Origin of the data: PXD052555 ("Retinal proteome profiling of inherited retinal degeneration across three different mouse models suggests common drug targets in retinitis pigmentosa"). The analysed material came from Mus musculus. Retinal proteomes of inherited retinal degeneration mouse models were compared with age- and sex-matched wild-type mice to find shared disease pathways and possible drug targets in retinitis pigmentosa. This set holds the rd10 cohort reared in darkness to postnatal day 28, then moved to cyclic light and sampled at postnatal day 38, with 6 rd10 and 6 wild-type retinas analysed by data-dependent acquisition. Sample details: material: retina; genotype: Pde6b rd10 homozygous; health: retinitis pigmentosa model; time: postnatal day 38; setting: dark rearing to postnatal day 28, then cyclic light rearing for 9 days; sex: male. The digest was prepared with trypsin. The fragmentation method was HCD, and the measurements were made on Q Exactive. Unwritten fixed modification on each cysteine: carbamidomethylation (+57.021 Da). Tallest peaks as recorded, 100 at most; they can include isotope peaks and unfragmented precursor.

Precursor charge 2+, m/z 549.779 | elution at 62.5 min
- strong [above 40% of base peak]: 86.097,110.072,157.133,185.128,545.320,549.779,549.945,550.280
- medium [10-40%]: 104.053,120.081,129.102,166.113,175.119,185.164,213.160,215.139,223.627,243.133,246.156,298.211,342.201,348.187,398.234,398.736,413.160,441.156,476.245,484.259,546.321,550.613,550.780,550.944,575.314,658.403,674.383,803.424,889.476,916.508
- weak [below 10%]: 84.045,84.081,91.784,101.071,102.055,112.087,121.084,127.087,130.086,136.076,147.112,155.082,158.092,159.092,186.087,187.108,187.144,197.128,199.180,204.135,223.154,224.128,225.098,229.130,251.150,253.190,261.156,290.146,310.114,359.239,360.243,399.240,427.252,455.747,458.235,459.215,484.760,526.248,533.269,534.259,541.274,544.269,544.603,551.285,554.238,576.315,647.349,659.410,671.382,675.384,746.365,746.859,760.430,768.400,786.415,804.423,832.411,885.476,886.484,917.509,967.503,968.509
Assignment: MGDHLWIAR
Confidence: 99%
Alternative assignments: none found
Modifications: none; Explained intensity: 35%; Backbone bonds with an ion: 8 of 8; Protein match: Glutamine synthetase (Glul, P15105); Species: Mus musculus; Order not fixed by the main ion series: none
Interpreted peaks:
- 86.097: imm. L/I
- 104.053: imm. M
- 110.072: imm. H
- 112.087: imm. R-NH3
- 158.092: y1-NH3
- 159.092: imm. W
- 175.119: y1
- 229.130: y2-NH3
- 246.156: y2
- 310.114: int GDH
- 359.239: y3
- 360.243: y3 isotope
- 398.234: y6^2
- 398.736: y6^2 isotope
- 399.240: y6^2 2nd isotope
- 413.160: a4
- 441.156: b4
- 455.747: y7^2
- 484.259: y8^2
- 484.760: y8^2 isotope
- 526.248: a5
- 545.320: y4
- 546.321: y4 isotope
- 549.779: prec^2
- 554.238: b5
- 658.403: y5
- 659.410: y5 isotope
- 967.503: y8
- 968.509: y8 isotope